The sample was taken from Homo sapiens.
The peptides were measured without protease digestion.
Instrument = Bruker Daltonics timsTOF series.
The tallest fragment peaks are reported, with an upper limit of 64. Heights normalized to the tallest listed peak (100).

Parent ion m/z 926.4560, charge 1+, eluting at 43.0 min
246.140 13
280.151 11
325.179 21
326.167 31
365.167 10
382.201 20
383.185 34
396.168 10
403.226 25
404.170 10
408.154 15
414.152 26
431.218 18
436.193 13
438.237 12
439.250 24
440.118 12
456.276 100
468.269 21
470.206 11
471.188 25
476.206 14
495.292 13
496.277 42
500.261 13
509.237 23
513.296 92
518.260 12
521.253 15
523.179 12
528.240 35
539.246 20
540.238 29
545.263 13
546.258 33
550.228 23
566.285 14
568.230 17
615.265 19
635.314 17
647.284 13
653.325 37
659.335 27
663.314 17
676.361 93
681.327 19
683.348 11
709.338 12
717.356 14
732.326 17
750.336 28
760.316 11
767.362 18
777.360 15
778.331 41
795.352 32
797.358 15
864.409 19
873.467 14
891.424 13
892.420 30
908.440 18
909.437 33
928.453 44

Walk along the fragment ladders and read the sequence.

For precursor m/z 926.4560 and charge 1+: neutral mass 925.449 Da.

Starting from water plus a proton (19.018), the y series reads from the C-terminus:
y2 246.140: +227.122 = a gap (could be A + R, or L/I + N, or Q + V, in either order)
y4 456.276: +210.136 = a gap (could be L/I + P, in either order)
y5 513.296: +57.020 = G
y6 676.361: +163.065 = Y
Going from the last y ion to the whole peptide (MH+): 250.10 = a gap (could be C + F, or S + Y, in either order)

From a start of one proton (1.007), the b ions read from the N-terminal end:
b? 414.152: +413.145 = unidentified residues
b? 471.188: +57.036 = G
b? 568.230: +97.042 = P
b? 681.327: +113.097 = L/I
b? 795.352: +114.025 = N
(MH+ - H2O) less the final b ion: 113.09 = L/I

What the steps support is (250.10 Da)YGPLNL; they leave the rest open. Read L as L or I.

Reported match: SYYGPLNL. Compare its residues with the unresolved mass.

250.10: SY, 250.095 by calculation
Peptide mass: 925.455 Da (calculated).

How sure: 99%
Annotated peaks:
246.140	y2
456.276	y4
513.296	y5
676.361	y6
414.152	b3
471.188	b4
568.230	b5
681.327	b6
795.352	b7
439.250	y4-NH3
496.277	y5-NH3
659.335	y6-NH3
550.228	b5-H2O
663.314	b6-H2O
777.360	b7-H2O
778.331	b7-NH3
540.238	a5
653.325	a6
767.362	a7
908.440	precursor-H2O
909.437	precursor-NH3
325.179	PLN internal
382.201	GPLN internal
431.218	YGPL internal